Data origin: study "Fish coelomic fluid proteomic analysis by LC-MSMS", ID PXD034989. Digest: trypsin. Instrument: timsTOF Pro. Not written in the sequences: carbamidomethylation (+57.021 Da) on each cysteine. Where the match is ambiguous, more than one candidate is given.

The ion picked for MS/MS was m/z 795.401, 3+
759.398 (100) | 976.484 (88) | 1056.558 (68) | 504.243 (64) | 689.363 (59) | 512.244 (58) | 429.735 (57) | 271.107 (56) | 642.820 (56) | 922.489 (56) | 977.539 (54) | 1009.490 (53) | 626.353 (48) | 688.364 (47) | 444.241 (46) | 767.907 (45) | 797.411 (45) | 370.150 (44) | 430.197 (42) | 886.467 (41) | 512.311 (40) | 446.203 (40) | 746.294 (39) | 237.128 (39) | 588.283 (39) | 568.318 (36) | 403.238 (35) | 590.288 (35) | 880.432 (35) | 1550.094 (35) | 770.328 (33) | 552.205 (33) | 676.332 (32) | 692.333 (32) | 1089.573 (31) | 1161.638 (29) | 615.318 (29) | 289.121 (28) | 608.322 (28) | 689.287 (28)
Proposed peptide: LPSLTNPYAVAM[+15.9949]TSYALANENK - 90%
Modifications: oxidation on M12; Molecular formula: C105H166N26O35S; Calculated mass: 2383.1730 Da; Explained intensity: 28%
Interpreted peaks: 446.203 = int. NPYA, 504.243 = y4, 512.311 = b5, 626.353 = b6, 688.364 = y6, 759.398 = y7, 886.467 = b8, 1009.490 = y9, 1056.558 = b10